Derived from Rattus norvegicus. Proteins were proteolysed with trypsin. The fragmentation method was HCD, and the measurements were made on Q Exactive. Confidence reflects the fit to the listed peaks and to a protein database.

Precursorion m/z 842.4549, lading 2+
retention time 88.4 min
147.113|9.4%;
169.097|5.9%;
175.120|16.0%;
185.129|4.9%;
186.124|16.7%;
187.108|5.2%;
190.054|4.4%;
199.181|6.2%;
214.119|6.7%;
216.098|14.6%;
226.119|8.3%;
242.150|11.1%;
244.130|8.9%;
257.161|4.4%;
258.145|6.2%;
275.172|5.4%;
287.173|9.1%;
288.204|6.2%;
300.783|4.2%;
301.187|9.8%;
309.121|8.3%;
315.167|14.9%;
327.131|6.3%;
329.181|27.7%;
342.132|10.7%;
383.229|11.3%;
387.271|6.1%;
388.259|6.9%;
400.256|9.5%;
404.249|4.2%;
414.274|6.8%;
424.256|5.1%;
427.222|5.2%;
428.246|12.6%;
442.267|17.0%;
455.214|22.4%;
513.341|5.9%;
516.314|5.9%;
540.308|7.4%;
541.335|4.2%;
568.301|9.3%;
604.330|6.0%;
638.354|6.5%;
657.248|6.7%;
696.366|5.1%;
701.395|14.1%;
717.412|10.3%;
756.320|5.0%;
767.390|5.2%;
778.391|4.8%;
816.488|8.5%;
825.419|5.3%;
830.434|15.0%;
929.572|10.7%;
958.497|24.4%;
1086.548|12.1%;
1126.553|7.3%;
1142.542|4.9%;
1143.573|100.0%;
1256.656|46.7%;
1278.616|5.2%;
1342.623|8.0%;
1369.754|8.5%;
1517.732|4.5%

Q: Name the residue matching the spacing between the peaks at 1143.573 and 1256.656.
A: A residue mass of 113.084, that of leucine or isoleucine (L/I), matches the observed gap of 113.083.

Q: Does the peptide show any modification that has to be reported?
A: No, none to report.

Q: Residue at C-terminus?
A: Arginine, R.

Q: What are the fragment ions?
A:
- b2-H2O+, 169.10
- y1+, 175.12
- internal AL, 185.13
- b2+, 187.11
- internal SGA, 216.10
- b3-H2O+, 226.12
- internal GAL, 242.15
- b3+, 244.13
- a4+, 287.17
- y2+, 288.20
- b4+, 315.17
- internal SGAL, 329.18
- y3+, 387.27
- a5+, 400.26
- b5+, 428.25
- a6+, 513.34
- y4+, 516.31
- b6+, 541.34
- y6+, 701.40
- y7+, 830.43
- y8+, 958.50
- y9+, 1086.55
- y10-NH3+, 1126.55
- y10+, 1143.57
- y11+, 1256.66
- y12+, 1369.75

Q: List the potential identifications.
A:
- VSGALLGQQEGQEVLR [secure]